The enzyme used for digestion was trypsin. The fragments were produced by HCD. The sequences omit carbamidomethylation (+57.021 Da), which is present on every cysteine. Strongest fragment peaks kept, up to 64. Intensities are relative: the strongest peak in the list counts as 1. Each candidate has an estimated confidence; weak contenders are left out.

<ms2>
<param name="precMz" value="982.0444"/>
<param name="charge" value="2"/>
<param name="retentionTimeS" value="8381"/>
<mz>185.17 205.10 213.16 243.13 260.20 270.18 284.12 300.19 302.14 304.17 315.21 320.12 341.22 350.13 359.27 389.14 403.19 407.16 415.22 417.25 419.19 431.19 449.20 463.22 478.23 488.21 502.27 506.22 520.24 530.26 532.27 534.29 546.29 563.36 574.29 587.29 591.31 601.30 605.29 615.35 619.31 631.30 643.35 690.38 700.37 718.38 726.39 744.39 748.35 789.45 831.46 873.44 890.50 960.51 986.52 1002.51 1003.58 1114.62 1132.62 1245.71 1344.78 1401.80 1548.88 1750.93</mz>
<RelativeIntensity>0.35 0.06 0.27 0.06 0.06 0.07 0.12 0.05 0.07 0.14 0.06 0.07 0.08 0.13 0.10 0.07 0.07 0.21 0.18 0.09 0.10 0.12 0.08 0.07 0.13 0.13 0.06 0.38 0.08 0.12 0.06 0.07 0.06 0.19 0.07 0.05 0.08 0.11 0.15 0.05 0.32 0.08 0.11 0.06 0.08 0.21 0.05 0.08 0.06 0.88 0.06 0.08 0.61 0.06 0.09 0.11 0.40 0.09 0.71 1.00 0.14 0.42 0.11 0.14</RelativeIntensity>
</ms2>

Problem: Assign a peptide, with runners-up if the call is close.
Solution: {"IVSDFGVIEITPEGFVLK": "firm, 99%"}

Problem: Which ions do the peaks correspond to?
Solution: 260.20 (y(2) +LK), 359.27 (y(3) +V), 563.36 (y(5) +GF), 789.45 (y(7) +PE), 890.50 (y(8) +T), 1003.58 (y(9) +I), 1132.62 (y(10) +E), 1245.71 (y(11) +I), 1344.78 (y(12) +V), 1401.80 (y(13) +G), 1548.88 (y(14) +F), 1750.93 (y(16) +SD), 213.16 (b(2) +IV), 300.19 (b(3) +S), 415.22 (b(4) +D), 619.31 (b(6) +FG), 718.38 (b(7) +V), 831.46 (b(8) +I), 960.51 (b(9) +E), 1114.62 (y(10)-H2O), 601.30 (b(6)-H2O), 700.37 (b(7)-H2O), 185.17 (a(2)), 591.31 (a(6)), 690.38 (a(7)), 205.10 (int. FG), 243.13 (int. IE), 270.18 (int. GVI), 284.12 (int. PEG), 302.14 (int. VSD), 304.17 (int. FGV), 320.12 (int. DFG), 350.13 (int. SDF), 407.16 (int. SDFG), 417.25 (int. FGVI), 419.19 (int. DFGV), 431.19 (int. PEGF), 449.20 (int. VSDF), 530.26 (int. PEGFV), 643.35 (int. PEGFVL)

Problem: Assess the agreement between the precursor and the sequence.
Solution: From the calculated m/z, 982.0430, an error of +1.5 ppm follows.

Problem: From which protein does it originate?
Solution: Succinyl-CoA--3-ketoacid-CoA transferase (B9G79_08660, A0A1Z3N896, Bdellovibrio bacteriovorus), residues 171 to 188.

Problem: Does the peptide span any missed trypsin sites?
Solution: None present.